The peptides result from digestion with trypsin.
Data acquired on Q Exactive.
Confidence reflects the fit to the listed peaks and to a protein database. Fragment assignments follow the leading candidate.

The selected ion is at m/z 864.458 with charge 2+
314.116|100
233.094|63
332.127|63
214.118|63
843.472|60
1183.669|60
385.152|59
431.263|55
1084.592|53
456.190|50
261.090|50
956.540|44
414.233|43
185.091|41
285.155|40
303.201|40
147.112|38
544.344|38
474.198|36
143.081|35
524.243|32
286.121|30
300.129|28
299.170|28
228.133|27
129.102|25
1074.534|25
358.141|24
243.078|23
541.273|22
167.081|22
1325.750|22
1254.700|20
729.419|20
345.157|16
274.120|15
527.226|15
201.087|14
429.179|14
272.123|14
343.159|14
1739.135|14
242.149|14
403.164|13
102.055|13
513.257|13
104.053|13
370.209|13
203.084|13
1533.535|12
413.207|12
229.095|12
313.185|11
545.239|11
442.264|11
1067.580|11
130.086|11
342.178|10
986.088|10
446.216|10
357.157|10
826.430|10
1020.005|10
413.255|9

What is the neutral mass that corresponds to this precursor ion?
The expression (m/z − 1.00728) × 2 evaluates to 1726.901 Da.

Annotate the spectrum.
102.055: a1; 104.053: imm M; 129.102: y1-H2O; 130.086: y1-NH3; 143.081: AA internal; 147.112: y1; 203.084: MA internal; 214.118: AAA internal; 228.133: VQ internal; 233.094: a2; 242.149: QI internal; 243.078: b2-H2O; 261.090: b2; 274.120: MAA internal; 285.155: QGV internal; 299.170: AVQ internal; 300.129: NNA internal; 303.201: y3; 313.185: AIQ internal; 314.116: b3-H2O; 332.127: b3; 342.178: INN internal; 345.157: MAAA internal; 370.209: AAVQ internal; 385.152: b4-H2O; 403.164: b4; 414.233: y4-NH3; 431.263: y4; 456.190: b5-H2O; 474.198: b5; 527.226: b6-H2O; 544.344: y5; 545.239: b6; 729.419: y7; 826.430: y8-NH3; 843.472: y8; 956.540: y9; 1067.580: y10-NH3; 1084.592: y10; 1183.669: y11; 1254.700: y12; 1325.750: y13

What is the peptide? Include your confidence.
EMAAAAVQINNAIQGVK
Estimated probability: 99%
Lower-ranked matches: n/a

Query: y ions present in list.
y1, y3, y4, y5, y7, y8, y9, y10, y11, y12 and y13.